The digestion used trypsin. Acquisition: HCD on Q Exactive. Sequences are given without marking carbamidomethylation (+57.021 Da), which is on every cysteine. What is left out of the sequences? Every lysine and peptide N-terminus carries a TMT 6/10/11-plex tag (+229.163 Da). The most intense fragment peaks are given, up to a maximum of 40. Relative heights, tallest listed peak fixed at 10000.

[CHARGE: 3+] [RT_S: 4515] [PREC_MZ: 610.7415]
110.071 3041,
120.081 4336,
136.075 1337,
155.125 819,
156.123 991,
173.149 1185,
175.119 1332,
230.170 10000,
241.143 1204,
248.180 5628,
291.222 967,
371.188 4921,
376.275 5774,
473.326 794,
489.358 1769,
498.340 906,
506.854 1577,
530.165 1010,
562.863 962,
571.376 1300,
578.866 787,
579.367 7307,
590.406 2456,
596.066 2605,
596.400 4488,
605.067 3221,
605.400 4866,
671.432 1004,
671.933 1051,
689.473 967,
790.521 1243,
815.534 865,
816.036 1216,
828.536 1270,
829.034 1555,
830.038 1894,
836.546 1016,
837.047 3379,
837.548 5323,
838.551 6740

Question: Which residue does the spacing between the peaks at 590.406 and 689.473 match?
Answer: A residue mass of 99.068, that of valine (V), matches the observed gap of 99.067.

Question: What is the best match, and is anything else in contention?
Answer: RKTPVTVTLK
Match probability: 99%

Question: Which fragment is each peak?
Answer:
376.275,y(1)
489.358,y(2)
590.406,y(3)
689.473,y(4)
790.521,y(5)
571.376,b(6)^2
671.432,b(8)^2
562.863,b(6)-NH3^2
605.067,parent-NH3^3
230.170,cleaved tag
605.400,parent-NH3^3 isotope
671.933,b(8)^2 isotope

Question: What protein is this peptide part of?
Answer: Hypoxia up-regulated protein 1 (Hyou1, Q9JKR6), residues 66 to 75.

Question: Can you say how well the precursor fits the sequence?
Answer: The deviation from the calculated m/z of 610.7430 is -2.4 ppm.

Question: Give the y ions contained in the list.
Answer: y1, y2, y3, y4 and y5.

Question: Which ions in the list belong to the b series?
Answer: b6 and b8.